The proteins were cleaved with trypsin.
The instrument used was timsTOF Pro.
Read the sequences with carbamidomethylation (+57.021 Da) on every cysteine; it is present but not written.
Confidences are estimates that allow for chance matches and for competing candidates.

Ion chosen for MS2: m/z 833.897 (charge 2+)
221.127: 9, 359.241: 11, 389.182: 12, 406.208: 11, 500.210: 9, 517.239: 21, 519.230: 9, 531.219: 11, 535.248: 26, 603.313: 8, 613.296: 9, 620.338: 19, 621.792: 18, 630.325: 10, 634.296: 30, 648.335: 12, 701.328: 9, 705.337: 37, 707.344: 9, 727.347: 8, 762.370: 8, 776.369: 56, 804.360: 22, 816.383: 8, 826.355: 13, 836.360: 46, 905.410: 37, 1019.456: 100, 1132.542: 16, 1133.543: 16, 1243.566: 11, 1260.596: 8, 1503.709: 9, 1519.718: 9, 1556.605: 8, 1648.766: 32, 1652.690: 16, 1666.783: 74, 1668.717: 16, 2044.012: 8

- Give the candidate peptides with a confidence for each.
  FTGTQINEAACDLAR, 0.99

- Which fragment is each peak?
  a2 = 221.127, y3 = 359.241, b4-H2O = 389.182, b5-H2O = 517.239, b5 = 535.248, a6 = 620.338, y11-H2O++ = 621.792, b6-H2O = 630.325, y5 = 634.296, b6 = 648.335, y13-NH3++ = 701.328, y6 = 705.337, b7 = 762.370, y7 = 776.369, y8 = 905.410, y9 = 1019.456, y10 = 1132.542, y10 isotope = 1133.543, y11-NH3 = 1243.566, y11 = 1260.596, y14 = 1519.718, prec = 1666.783

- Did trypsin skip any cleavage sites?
  None were missed.

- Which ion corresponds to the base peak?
  That's y9 at m/z 1019.456, in other words the last 9 residues (NEAACDLAR), charge 1+.